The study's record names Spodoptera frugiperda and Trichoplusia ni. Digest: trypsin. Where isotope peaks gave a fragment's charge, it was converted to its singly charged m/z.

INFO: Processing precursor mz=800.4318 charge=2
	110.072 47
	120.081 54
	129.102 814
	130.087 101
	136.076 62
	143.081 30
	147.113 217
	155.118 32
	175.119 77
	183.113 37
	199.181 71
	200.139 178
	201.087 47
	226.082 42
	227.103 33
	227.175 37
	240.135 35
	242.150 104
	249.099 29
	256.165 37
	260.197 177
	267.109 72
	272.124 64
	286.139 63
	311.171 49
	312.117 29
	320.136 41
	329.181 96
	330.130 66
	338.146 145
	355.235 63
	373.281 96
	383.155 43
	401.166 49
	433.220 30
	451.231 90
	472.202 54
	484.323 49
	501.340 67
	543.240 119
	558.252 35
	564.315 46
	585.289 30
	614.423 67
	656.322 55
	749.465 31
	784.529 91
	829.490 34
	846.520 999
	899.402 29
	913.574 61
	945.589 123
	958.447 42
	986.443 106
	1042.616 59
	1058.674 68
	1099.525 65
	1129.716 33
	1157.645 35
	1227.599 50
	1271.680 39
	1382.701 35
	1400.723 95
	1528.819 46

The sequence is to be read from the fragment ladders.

Precursor neutral mass is 1598.849 Da (m/z 800.4318, charge state 2+).

y series | from C-terminus | start H2O + H+ (19.018):
y1 147.113: +128.095 = K
y2 260.197: +113.084 = L/I
y3 373.281: +113.084 = L/I
y4 501.340: +128.059 = Q
y5 614.423: +113.083 = L/I
y7 784.529: +170.106 = a gap that could be A + V, or G + L/I
y8 913.574: +129.045 = E
y9 1042.616: +129.042 = E
y10 1157.645: +115.029 = D
y11 1271.680: +114.035 = N
y12 1400.723: +129.043 = E
y13 1528.819: +128.096 = K
Interval from the last y ion to the full peptide (MH+): 71.04 = A

Here is the b series, read from the N-terminus and starting from a proton (1.007):
b2 200.139: +199.132 = a gap that could be A + K
b3 329.181: +129.042 = E
b5 558.252: +229.071 = a gap that could be D + N
b ion 986.443: +428.191 = a gap of unknown composition
b ion 1099.525: +113.082 = L/I

Together the steps give AKENDEE[170.106]LQLLK, with each open stretch written as its mass. Leu and Ile weigh the same, so both are written L.

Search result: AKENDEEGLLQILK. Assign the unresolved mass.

The gap of 170.106 is GL, calculated 170.106.
The whole peptide comes to 1598.852 Da, against 1598.849 measured.

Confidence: 0.99
Fragment annotation: 129.102 y1-H2O, 147.113 y1, 200.139 b2, 260.197 y2, 986.443 b9, 130.087 y1-NH3, 373.281 y3, 329.181 b3, 1400.723 y12, 784.529 y7, 614.423 y5, 501.340 y4, 1099.525 b10, 355.235 internal-LLQ, 913.574 y8, 1042.616 y9, 311.171 b3-H2O, 1528.819 y13, 958.447 a9, 1271.680 y11, 183.113 b2-NH3, 558.252 b5, 1157.645 y10